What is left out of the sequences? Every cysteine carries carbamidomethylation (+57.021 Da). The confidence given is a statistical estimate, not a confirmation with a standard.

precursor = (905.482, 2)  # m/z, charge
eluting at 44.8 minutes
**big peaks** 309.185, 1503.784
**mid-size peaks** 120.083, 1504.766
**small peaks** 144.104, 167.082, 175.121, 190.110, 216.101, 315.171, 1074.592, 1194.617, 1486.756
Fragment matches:
120.08: imm F
216.10: b2
315.17: b3
1194.62: y11
Peptide candidates:
- TNVTTVGTIFDKADEAK 60%

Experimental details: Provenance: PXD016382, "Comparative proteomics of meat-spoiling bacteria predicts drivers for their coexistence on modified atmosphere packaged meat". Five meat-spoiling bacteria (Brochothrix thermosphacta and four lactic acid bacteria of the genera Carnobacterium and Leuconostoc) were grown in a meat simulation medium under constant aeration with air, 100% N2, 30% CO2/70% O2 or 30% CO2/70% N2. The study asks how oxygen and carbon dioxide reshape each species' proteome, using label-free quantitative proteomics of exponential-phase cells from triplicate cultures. Sample details: material: bacterial cells; medium: meat simulation medium; time: exponential growth phase. Digestion was done with trypsin. Acquired on Q Exactive HF-X with HCD.